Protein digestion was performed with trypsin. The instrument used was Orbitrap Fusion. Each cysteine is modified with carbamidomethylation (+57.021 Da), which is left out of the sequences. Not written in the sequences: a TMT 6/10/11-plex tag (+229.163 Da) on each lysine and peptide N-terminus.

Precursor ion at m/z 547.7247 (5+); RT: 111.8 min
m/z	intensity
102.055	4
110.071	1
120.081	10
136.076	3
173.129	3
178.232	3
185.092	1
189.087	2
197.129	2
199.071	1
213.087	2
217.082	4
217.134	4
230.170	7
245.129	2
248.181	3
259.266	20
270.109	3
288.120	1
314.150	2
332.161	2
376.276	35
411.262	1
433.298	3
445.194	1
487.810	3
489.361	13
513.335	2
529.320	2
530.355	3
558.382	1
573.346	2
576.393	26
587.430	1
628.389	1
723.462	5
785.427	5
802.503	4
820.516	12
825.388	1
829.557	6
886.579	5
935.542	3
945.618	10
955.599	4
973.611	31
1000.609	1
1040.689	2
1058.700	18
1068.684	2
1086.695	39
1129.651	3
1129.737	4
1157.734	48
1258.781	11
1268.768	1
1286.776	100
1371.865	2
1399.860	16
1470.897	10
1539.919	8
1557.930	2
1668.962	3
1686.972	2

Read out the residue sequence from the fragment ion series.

The precursor, m/z 547.7247 with charge state 5+, has neutral mass 2733.587 Da.

y series, C-terminal end first, starting from the mass of water plus a proton (19.018):
y1 376.276: +357.258 = K(+229.16)
y2 489.361: +113.085 = L/I
y3 576.393: +87.032 = S
y4 723.462: +147.069 = F
y5 820.516: +97.054 = P
y6 935.542: +115.026 = D
Interval from the last y ion to the full peptide (MH+): 1799.05 = an open gap

b series (read from the N-terminus; start 1.007, a proton):
b1 587.430: +586.423 = K(+229.16) with the terminal +229.16
b3 829.557: +242.127 = a gap that could be E + L/I
b4 886.579: +57.022 = G
b5 973.611: +87.032 = S
b6 1086.695: +113.084 = L/I
b7 1157.734: +71.039 = A
b8 1286.776: +129.042 = E
b9 1399.860: +113.084 = L/I
b10 1470.897: +71.037 = A
b11 1557.930: +87.033 = S
b12 1686.972: +129.042 = E

The complement of y 935.542 lies 113.09 from b 1686.972: L/I

Combined: K[242.127 Da]GSLAELASELDPFSLK. These steps give only the mass of each gap. I and L are not distinguished.

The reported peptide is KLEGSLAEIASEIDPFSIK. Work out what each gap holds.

242.127: LE, 242.127 by calculation
The whole peptide comes to 2733.577 Da, against 2733.587 measured.

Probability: 99%
Marked peaks: 376.276 y1 | 489.361 y2 | 576.393 y3 | 723.462 y4 | 820.516 y5 | 935.542 y6 | 587.430 b1 | 829.557 b3 | 886.579 b4 | 973.611 b5 | 1086.695 b6 | 1157.734 b7 | 1286.776 b8 | 1399.860 b9 | 1470.897 b10 | 1557.930 b11 | 1686.972 b12 | 558.382 y3-H2O | 802.503 y5-H2O | 955.599 b5-H2O | 1068.684 b6-H2O | 1268.768 b8-H2O | 1539.919 b11-H2O | 1668.962 b12-H2O | 945.618 a5 | 1058.700 a6 | 1129.737 a7 | 1258.781 a8 | 1371.865 a9 | 185.092 int(DP-CO) | 189.087 int(SE-CO) | 199.071 int(SE-H2O) | 213.087 int(DP) | 217.082 int(SE) | 217.134 int(PF-CO) | 245.129 int(PF) | 270.109 int(ASE-H2O) | 288.120 int(ASE) | 314.150 int(PFS-H2O) | 332.161 int(PFS) | 445.194 int(SEID) | 102.055 imm. E | 120.081 imm. F | 230.170 intact tag